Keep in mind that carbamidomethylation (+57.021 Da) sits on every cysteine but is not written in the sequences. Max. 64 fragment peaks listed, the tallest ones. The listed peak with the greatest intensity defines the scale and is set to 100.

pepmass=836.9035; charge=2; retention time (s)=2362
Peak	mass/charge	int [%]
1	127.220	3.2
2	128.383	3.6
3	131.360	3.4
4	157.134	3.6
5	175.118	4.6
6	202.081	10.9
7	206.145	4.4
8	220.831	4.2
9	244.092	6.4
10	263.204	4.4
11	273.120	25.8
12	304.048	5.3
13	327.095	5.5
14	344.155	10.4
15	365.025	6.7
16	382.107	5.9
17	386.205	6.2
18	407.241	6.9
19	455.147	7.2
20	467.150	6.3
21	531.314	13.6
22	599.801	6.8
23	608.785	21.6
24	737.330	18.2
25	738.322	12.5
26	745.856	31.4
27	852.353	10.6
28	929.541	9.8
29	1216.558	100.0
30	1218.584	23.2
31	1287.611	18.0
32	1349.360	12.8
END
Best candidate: SNAIAPGPIDGTEGMSR
Certainty: 0.90
Modified residues: none; Chemical formula: C68H113N21O26S; Theoretical neutral mass: 1671.7886 Da; Error: +2.3 ppm; Matched intensity: 52%; Cleavages seen: 7 of 16; Protein match: 2,4-dienoyl-CoA reductase [(3E)-enoyl-CoA-producing] (CAALFM_C102270CA, A0A1D8PCP4); Protein positions: 198-214; Precursor neutral mass: 1671.792 Da
Labelled peaks:
ion	m/z
y(1)	175.118
b(2)	202.081
b(3)	273.120
b(4)	386.205
y(12)²⁺	608.785
y(7)	737.330
y(8)	852.353
y(12)	1216.558
y(13)	1287.611

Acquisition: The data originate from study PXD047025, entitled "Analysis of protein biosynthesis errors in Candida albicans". Sample origin: Candida albicans. The protease used was trypsin. Recorded on Q Exactive.